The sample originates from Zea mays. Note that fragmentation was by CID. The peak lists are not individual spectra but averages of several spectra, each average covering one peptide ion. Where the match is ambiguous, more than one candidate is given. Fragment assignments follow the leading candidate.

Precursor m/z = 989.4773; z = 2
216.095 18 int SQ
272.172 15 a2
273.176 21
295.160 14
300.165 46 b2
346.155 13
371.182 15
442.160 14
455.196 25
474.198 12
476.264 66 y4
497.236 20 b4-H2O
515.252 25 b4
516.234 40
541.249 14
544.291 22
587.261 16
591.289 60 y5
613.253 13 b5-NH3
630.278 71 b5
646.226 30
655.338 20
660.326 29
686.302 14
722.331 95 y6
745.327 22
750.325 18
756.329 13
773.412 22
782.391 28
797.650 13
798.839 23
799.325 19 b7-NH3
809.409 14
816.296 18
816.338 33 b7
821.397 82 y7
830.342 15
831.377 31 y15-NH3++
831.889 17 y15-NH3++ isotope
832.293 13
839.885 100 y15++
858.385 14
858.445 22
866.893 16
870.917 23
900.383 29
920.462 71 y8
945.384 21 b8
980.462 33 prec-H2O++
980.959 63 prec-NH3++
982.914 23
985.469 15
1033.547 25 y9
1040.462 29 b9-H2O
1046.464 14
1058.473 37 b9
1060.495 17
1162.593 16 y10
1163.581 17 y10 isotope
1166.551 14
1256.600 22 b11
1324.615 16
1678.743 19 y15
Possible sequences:
  WISQDGEEIVVMDSIEK (98%)
Elemental formula: C86H136N20O31S
Monoisotopic mass: 1976.9401 Da
Matched intensity: 60%